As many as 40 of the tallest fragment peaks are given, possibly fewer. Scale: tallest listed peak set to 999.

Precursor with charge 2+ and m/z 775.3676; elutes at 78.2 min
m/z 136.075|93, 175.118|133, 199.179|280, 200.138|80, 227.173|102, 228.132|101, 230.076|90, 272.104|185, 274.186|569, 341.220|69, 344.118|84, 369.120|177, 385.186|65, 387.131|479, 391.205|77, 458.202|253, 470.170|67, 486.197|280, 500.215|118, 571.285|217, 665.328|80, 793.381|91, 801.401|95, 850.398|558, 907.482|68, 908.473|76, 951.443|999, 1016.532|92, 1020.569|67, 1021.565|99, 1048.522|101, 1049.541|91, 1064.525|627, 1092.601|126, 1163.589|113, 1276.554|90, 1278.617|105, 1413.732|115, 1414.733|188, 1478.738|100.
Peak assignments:
y1 +R 175.118
y2 +V 274.186
y5 +EFD 665.328
y6 +Q 793.381
y7 +G 850.398
y8 +T 951.443
y9 +L 1064.525
y10 +V 1163.589
y11 +D 1278.617
b2 +C(+39.99)K 272.104
b3 +D 387.131
b4 +V 486.197
b11 1276.554
b3-H2O 369.120
a4 458.202
Rank 1: C(+39.99)KDVLTGQEFDVR (confidence 75%)
Neutral mass: 1548.721 Da

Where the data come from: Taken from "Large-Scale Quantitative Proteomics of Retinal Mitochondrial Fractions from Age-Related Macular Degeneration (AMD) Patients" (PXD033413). Organism(s): Homo sapiens. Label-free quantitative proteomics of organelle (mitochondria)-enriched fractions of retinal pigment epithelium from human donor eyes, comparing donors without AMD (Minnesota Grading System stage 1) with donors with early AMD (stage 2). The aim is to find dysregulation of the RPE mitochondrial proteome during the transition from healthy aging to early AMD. Sample conditions: material: retinal pigment epithelium, organelle-enriched fraction; clinical group: no AMD (Minnesota Grading System stage 1). Enzyme: trypsin. Mass spectrometer: Orbitrap Fusion Lumos.